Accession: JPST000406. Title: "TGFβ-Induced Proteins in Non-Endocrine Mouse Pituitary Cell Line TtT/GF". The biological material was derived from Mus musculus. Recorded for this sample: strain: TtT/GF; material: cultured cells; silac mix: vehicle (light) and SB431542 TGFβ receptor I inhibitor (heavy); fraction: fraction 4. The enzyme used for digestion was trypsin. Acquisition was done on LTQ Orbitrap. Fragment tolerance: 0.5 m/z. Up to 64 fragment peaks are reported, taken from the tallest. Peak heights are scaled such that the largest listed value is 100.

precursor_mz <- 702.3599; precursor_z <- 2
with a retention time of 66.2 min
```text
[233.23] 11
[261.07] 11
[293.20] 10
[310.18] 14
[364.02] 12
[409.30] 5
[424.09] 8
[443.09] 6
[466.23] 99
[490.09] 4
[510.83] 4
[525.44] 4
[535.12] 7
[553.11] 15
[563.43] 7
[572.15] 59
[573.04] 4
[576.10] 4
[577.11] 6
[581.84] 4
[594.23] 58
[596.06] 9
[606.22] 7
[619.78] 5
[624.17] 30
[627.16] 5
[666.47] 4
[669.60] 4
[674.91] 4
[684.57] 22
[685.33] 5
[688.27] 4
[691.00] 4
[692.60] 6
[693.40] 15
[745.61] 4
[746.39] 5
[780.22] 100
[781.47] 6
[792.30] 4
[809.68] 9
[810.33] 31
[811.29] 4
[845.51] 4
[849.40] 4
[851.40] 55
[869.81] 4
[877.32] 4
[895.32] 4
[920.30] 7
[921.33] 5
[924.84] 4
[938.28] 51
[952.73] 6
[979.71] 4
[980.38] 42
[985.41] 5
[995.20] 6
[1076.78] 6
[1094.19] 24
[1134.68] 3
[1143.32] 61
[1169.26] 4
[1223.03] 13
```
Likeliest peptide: FIYEAWQGVER[Label:13C(6)] - secure
PTMs: a heavy SILAC label on R11 | Precursor error: +5.4 ppm | Matched intensity: 77% | Cleavages seen: 8 of 10 | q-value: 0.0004 | Species: Mus musculus | Observed mass: 1402.705 Da
Annotation:
y6 780.22
y4 466.23
y9 1143.32
y9(2+) 572.15
y5 594.23
y7 851.40
b7 938.28
y8 980.38
b6 810.33
b5 624.17
b9 1094.19
precursor-H2O(2+) 693.40
b4 553.11
y2 310.18
b2 261.07
a2 233.23
y2-NH3 293.20
b3 424.09
b4-H2O 535.12
b7-H2O 920.30
b5-H2O 606.22
y5-NH3 577.11
b8 995.20
y3 409.30
b6 iso1 811.29
b6-H2O 792.30